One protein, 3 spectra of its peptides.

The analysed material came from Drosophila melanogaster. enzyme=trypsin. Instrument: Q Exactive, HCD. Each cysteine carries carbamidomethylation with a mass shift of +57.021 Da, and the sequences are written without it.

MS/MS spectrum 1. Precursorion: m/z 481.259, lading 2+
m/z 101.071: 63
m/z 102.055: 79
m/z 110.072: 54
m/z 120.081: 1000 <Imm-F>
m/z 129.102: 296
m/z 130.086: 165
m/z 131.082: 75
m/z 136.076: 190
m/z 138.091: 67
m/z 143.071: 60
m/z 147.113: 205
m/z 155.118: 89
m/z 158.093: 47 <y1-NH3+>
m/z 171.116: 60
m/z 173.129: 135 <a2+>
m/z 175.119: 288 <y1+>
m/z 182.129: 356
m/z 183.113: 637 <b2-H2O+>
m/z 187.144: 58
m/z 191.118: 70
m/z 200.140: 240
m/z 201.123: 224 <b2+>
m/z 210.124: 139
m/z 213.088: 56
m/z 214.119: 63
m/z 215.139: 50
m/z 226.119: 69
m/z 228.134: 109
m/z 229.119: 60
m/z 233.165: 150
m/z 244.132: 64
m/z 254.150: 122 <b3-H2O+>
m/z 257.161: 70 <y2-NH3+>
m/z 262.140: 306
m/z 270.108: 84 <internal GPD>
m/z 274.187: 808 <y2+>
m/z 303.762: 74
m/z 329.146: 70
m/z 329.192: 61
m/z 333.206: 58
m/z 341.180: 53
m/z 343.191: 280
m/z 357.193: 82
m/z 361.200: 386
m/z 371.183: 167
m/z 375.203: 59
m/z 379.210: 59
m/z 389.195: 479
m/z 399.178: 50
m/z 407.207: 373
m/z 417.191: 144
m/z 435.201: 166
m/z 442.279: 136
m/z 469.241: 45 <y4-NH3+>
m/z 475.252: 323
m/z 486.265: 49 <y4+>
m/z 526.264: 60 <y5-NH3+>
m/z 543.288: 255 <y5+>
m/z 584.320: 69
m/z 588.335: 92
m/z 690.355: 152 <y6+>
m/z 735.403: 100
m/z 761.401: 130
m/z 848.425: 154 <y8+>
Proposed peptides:
  LSAFGPDVR, probability 99%

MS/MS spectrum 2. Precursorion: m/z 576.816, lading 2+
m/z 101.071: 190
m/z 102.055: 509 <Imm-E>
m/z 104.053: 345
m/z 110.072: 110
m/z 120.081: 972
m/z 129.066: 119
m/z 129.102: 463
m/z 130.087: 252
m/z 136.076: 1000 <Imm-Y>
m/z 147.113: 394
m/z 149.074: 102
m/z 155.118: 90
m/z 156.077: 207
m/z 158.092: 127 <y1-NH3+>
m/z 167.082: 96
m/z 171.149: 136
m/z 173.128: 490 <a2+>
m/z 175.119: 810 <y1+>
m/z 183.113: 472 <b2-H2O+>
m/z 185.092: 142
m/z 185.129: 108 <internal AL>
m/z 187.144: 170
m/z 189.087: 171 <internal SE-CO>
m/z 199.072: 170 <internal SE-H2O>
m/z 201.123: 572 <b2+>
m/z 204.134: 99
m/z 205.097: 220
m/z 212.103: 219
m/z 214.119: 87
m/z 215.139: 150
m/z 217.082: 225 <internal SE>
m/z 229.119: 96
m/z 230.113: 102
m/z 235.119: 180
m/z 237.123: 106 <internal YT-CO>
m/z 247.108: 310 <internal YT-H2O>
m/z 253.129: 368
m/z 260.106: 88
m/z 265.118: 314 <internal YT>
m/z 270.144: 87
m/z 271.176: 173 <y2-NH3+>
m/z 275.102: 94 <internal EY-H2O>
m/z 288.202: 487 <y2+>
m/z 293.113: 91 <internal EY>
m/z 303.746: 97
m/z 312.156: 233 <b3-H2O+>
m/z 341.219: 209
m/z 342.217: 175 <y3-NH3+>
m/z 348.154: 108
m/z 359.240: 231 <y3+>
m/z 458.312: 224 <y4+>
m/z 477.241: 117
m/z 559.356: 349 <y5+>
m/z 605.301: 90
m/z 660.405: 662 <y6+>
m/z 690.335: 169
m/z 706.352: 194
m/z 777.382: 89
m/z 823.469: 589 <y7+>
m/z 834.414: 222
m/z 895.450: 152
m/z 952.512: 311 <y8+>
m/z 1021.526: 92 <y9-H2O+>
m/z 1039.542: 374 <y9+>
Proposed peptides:
  LSEYTTVALR, probability 99%

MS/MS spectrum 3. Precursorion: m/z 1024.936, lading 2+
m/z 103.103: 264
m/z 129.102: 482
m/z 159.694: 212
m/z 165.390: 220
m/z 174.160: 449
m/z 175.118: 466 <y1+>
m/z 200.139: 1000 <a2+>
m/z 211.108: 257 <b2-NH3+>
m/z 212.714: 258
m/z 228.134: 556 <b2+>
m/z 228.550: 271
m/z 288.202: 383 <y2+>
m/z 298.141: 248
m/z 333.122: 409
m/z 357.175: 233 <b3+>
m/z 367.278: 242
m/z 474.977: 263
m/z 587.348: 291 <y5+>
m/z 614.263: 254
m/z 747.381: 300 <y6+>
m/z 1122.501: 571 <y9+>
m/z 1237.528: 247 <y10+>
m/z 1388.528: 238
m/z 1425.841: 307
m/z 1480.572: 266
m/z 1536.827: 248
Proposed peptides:
  NLEPDDQDNCTCGLELR, probability 99%

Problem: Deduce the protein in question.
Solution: Ryanodine receptor (RyR, Q24498).